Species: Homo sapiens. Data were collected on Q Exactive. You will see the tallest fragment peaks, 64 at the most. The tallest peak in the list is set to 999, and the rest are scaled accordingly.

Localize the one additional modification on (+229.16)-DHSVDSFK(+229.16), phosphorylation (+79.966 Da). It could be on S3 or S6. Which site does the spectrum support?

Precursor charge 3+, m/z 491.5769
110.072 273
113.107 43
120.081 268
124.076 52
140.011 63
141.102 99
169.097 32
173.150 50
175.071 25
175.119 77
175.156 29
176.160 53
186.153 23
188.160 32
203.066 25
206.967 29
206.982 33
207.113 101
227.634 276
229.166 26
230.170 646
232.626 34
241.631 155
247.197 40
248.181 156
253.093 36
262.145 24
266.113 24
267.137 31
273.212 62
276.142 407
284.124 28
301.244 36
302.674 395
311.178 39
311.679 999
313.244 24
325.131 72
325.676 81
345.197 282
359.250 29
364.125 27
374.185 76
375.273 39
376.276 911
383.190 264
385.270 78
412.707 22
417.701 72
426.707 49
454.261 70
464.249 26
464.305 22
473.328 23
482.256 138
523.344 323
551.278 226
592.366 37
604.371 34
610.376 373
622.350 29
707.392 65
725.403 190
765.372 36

Placement on S3 fits b3 2+ at 325.131, y3 at 610.376 and y4 at 725.403; placement on S6 does not. With the modification at S3, the peptide reads (+229.16)-DHS(+79.97)VDSFK(+229.16).

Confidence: 99%
Fragment annotation: 376.28 = y1, 523.34 = y2, 610.38 = y3, 725.40 = y4, 345.20 = b1, 482.26 = b2, 241.63 = b2 2+, 325.13 = b3 2+, 359.25 = y1-NH3, 592.37 = y3-H2O, 707.39 = y4-H2O, 464.25 = b2-H2O, 232.63 = b2-H2O 2+, 551.28 = b3-H3PO4, 276.14 = b3-H3PO4 2+, 325.68 = b4-H3PO4 2+, 765.37 = b5-H3PO4, 383.19 = b5-H3PO4 2+, 426.71 = b6-H3PO4 2+, 454.26 = a2, 175.07 = int(DS-CO), 203.07 = int(DS), 110.07 = immonium H, 120.08 = immonium F, 230.17 = intact tag